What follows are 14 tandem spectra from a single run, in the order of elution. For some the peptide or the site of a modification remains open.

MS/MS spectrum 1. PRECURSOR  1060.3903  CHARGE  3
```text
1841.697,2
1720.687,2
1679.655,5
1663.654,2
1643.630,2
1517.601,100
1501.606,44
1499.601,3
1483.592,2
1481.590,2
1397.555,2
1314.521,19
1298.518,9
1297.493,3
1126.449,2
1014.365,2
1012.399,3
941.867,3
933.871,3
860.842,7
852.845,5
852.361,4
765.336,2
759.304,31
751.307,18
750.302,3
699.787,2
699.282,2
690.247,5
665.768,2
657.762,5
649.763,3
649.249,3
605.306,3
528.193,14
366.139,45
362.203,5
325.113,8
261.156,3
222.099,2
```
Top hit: no peptide assigned

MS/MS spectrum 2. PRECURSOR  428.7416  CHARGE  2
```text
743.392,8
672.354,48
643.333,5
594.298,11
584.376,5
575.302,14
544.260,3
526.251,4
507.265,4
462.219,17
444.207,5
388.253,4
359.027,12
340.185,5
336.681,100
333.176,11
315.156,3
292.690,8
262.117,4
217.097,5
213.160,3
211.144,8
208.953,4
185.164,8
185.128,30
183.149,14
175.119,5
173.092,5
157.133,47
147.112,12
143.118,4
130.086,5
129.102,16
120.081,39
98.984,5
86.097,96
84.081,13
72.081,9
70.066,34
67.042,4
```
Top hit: IAPLEGEK, probability 0.98
Modifications: none | Monoisotopic mass: 855.4702 Da | Bond coverage: 6 of 7 | Protein's organism: Nezara viridula
Peak identities:
| m/z | ion |
|---|---|
| 147.112 | y1 +K |
| 333.176 | y3 +GE |
| 462.219 | y4 +E |
| 575.302 | y5 +L |
| 672.354 | y6 +P |
| 336.681 | y6(2+) |
| 743.392 | y7 +A |
| 185.128 | b2 +IA |
| 129.102 | y1-18 |
| 130.086 | y1-17 |
| 444.207 | y4-18 |
| 157.133 | a2 |
| 183.149 | int PL-28 |
| 211.144 | int PL |
| 340.185 | int PLE |
| 526.251 | int PLEGE |
| 70.066 | imm(P) |
| 84.081 | imm(K-17) |
| 86.097 | imm(L/I) |

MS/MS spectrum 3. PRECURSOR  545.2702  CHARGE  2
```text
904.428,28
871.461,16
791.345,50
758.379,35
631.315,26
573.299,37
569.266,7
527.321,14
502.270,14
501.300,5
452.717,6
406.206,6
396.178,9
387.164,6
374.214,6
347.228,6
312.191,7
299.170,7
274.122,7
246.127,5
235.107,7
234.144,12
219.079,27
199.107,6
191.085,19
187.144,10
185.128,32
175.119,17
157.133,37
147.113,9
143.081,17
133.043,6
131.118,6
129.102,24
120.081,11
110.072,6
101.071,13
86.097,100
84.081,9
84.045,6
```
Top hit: SMIGQPTAER, probability 0.75
Peak identities:
| m/z | ion |
|---|---|
| 175.119 | y1 +R |
| 573.299 | y5 |
| 758.379 | y7 +GQ |
| 871.461 | y8 +I |
| 219.079 | b2 +SM |
| 191.085 | a2 |
| 299.170 | int IGQ |
| 84.045 | imm(E-18) |
| 86.097 | imm(L/I) |
| 101.071 | imm(Q) |

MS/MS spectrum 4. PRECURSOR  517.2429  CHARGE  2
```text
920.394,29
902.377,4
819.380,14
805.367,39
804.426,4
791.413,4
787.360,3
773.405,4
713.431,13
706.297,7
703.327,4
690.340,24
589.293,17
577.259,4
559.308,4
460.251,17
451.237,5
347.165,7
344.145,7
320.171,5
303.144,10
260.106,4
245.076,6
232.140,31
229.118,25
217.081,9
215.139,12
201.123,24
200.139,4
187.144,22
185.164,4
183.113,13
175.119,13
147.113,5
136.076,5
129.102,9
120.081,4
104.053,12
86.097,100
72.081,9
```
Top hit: IDEEKEDR, probability 0.45
Peak identities:
| m/z | ion |
|---|---|
| 175.119 | y1 +R |
| 805.367 | y6 |
| 920.394 | y7 +D |
| 229.118 | b2 +ID |
| 787.360 | y6-18 |
| 902.377 | y7-18 |
| 201.123 | a2 |
| 217.081 | int DE-28 |
| 245.076 | int DE |
| 86.097 | imm(L/I) |

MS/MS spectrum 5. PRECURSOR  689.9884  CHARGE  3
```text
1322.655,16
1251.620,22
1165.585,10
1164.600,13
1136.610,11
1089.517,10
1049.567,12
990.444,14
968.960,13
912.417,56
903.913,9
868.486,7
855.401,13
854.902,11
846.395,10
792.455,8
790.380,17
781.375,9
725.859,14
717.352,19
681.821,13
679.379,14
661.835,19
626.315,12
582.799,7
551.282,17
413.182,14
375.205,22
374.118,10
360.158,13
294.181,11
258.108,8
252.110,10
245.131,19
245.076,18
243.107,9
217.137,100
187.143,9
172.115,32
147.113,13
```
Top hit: not identified

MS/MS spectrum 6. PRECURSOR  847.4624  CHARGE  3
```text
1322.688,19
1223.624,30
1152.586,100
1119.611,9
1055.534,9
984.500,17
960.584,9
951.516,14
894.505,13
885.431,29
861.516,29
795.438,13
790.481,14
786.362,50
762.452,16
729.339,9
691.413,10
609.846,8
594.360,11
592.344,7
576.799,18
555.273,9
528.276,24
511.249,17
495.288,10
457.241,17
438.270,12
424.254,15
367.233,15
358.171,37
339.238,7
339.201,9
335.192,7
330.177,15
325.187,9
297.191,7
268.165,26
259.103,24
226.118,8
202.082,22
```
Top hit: no confident match

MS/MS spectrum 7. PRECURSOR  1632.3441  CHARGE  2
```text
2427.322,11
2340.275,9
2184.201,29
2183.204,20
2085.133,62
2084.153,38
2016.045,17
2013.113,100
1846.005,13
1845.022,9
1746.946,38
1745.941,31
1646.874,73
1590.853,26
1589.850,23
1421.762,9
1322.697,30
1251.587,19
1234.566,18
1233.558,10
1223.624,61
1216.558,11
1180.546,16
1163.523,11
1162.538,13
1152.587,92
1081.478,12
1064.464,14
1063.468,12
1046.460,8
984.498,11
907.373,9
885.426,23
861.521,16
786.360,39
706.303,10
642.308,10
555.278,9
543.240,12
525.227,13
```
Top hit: no reliable match

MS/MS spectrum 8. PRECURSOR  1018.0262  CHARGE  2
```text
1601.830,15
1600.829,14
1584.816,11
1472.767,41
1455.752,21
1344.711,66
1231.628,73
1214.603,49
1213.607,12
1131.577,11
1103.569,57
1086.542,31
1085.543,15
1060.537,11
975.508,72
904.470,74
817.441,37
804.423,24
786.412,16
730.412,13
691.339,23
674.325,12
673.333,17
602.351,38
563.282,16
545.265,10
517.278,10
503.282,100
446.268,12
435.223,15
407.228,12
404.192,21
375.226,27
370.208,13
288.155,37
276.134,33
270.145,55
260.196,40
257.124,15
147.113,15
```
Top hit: unassigned

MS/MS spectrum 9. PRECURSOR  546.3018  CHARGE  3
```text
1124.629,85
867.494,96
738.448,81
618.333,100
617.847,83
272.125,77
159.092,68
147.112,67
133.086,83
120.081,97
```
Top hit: GDVIQSGLEDILHIK, probability 0.90
Modifications: none | Monoisotopic mass: 1635.8832 Da | Bond coverage: 5 of 14 | Protein's organism: Nezara viridula
Peak identities:
| m/z | ion |
|---|---|
| 147.112 | y1 +K |
| 738.448 | y6 |
| 867.494 | y7 +E |
| 1124.629 | y10 +SGL |
| 272.125 | b3 +GDV |
| 617.847 | y11-18(2+) |
| 618.333 | y11-17(2+) |

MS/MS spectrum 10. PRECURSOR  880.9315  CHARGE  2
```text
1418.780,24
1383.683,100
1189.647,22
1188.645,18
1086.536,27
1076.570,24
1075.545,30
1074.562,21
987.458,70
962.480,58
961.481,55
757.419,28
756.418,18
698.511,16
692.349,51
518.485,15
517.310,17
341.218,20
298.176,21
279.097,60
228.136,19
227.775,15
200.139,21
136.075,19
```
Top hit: YDVPSLVAFASDWYK, probability 0.90
Modifications: none | Monoisotopic mass: 1759.8457 Da | Bond coverage: 4 of 14 | Protein's organism: Nezara viridula
Peak identities:
| m/z | ion |
|---|---|
| 987.458 | y8 |
| 1086.536 | y9 +V |
| 1383.683 | y12 +PSL |
| 692.349 | y12(2+) |
| 279.097 | b2 +YD |
| 298.176 | int PSL |
| 136.075 | imm(Y) |

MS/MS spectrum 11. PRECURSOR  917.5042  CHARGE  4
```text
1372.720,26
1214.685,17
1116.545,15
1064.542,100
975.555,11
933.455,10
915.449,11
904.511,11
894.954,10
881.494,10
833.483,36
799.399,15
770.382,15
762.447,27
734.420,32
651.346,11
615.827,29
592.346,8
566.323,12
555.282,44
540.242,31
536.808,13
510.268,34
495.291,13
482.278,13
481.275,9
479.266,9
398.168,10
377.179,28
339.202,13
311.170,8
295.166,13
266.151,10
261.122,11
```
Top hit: no confident match

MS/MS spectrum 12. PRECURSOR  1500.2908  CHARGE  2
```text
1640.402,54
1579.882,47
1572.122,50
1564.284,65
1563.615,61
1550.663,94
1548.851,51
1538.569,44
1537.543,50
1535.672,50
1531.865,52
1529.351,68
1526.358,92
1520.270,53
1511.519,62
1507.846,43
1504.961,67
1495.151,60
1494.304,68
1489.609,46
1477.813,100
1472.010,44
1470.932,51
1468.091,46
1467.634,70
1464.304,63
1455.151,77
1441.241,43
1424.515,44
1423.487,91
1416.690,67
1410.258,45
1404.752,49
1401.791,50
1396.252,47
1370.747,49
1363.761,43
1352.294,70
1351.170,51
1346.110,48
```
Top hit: no peptide assigned

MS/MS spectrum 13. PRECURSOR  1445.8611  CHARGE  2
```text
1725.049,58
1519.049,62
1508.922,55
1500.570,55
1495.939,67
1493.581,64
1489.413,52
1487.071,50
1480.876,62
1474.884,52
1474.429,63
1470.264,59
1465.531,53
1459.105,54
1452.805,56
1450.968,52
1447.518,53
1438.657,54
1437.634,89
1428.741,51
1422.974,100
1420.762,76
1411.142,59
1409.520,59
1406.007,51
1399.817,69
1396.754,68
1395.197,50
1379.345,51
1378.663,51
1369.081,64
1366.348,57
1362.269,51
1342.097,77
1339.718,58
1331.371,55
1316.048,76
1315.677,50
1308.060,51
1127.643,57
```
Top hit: not identified

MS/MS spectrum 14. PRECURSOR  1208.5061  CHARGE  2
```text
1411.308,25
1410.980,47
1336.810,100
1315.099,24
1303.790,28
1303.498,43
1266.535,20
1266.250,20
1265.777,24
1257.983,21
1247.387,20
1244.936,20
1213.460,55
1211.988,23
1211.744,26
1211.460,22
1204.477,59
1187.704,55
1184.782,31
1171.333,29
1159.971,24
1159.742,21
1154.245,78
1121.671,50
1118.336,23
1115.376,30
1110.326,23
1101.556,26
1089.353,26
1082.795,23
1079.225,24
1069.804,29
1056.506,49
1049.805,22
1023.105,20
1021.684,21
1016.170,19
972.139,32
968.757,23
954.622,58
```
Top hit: unknown

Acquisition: Organism of origin: Nezara viridula. Salivary gland proteomes of two phytophagous stink bugs, the invasive brown marmorated stink bug and the native southern green stink bug, were characterised by LC-MS/MS to compare salivary protein functions relevant to plant-insect interactions. This part of the dataset holds the southern green stink bug sample. Salivary glands from four mature females dissected, crushed and sonicated in extraction buffer; reduced, alkylated, cleaned up with a 2D Clean-Up Kit, digested in solution with trypsin; LC-MS/MS on Q Exactive Plus, positive ion mode. Experimental condition: material: salivary glands; sex and stage: mature female; extract: soluble protein extract, trypsin digest. Cleavage enzyme: trypsin. The spectra were recorded on Q Exactive Plus.